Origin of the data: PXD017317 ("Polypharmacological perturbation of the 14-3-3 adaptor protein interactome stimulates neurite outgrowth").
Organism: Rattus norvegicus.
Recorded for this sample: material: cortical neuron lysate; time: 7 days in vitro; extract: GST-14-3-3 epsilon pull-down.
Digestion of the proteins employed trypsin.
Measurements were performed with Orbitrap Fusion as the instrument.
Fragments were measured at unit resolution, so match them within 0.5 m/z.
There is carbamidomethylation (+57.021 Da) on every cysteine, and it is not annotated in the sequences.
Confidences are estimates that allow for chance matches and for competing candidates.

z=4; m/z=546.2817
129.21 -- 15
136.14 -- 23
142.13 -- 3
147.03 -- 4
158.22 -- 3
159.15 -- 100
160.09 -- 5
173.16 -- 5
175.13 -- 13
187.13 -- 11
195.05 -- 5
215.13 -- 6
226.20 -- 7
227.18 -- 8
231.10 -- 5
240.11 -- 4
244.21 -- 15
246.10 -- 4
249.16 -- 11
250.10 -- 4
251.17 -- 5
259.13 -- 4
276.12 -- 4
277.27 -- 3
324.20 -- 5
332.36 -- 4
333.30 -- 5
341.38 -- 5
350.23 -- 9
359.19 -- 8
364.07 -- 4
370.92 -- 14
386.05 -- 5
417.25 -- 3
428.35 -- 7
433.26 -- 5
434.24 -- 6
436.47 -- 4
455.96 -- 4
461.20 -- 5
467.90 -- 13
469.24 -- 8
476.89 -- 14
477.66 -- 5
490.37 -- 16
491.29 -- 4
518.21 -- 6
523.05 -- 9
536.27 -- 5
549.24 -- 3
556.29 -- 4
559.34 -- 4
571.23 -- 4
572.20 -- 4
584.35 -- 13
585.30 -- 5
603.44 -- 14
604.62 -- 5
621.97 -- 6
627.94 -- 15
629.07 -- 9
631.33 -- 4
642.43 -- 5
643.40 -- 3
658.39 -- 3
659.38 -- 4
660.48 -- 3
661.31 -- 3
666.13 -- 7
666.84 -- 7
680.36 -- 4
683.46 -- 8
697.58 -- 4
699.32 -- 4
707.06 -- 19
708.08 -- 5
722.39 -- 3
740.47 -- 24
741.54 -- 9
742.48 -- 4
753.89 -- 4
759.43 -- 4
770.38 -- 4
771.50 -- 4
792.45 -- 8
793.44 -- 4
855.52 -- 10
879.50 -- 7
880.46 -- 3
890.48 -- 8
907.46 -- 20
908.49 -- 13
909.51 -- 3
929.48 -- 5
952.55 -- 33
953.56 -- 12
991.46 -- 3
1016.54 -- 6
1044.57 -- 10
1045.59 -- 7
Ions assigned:
175.13	y1
276.12	y2
490.37	y4
603.44	y5
740.47	y6
370.92	y6++
855.52	y7
952.55	y8
476.89	y8++
658.39	y11++
707.06	y12++
627.94	y16+++
187.13	b2
642.43	b6
770.38	b7
259.13	y2-NH3
159.15	a2
491.29	y4 13C
604.62	y5 13C
741.54	y6 13C
953.56	y8 13C
Leading candidate: SVDSRPQPPEHPDHLTITR (confidence 99%)
Modifications: none
Formula: C93H148N30O31
Calculated mass: 2181.0927 Da
Matched intensity: 41%
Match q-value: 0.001
Precursor neutral mass: 2181.098 Da
Residues the ladder does not order: S1-V2, S4-P6, P9-H11, T16-I17